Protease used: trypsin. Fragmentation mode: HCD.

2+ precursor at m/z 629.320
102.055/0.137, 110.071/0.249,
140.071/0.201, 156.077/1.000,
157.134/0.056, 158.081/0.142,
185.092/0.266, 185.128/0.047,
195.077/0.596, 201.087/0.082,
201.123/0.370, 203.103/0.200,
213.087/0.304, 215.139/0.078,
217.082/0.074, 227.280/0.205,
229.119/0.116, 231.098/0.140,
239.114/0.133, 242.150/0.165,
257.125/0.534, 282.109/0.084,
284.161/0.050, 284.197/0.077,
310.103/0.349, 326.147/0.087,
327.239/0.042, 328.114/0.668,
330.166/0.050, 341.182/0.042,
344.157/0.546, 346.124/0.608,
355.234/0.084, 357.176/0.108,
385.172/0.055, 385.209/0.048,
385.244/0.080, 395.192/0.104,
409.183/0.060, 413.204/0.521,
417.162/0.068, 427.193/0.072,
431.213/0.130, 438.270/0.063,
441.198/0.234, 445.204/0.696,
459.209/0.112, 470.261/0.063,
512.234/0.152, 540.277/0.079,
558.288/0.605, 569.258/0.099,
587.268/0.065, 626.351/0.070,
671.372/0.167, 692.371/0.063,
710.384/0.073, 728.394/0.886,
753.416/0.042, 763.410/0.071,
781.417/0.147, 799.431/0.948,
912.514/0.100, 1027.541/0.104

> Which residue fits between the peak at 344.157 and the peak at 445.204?
For a gap of 101.047, the match is threonine (T), with residue mass 101.048.

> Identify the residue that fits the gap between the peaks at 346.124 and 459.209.
Observed difference: 113.085. Matching residue: leucine or isoleucine (L/I). Residue mass: 113.084.

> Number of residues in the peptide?
It has 12 residues.

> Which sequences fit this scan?
ETDIAGILTSTH 99%

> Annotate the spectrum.
156.077 (y1), 799.431 (y8), 728.394 (y7), 445.204 (y4), 328.114 (b3-H2O), 346.124 (b3), 558.288 (y5), 344.157 (y3), 257.125 (y2), 201.123 (internal DI-CO), 213.087 (b2-H2O), 110.071 (immonium H), 441.198 (b4-H2O), 203.103 (a2), 671.372 (y6), 242.150 (internal IAG), 512.234 (b5-H2O), 781.417 (y8-H2O), 231.098 (b2), 102.055 (a1), 239.114 (y2-H2O), 431.213 (a4), 229.119 (internal DI), 459.209 (b4), 357.176 (internal DIAG), 1027.541 (y10), 912.514 (y9), 569.258 (b6-H2O), 326.147 (y3-H2O), 355.234 (internal IAGI), 385.244 (internal GILT), 540.277 (y5-H2O), 215.139 (internal LT), 284.197 (internal GIL), 217.082 (internal TD), 710.384 (y7-H2O), 427.193 (y4-H2O), 587.268 (b6), 157.134 (internal IA-CO), 330.166 (internal TDI), 185.128 (internal IA)

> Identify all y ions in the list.
y1, y2, y3, y4, y5, y6, y7, y8, y9 and y10.

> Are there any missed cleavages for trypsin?
None were missed.

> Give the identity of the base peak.
Ion y1 is the peak at m/z 156.077: the last residue (H), charge 1+.

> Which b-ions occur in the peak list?
b2, b3, b4 and b6.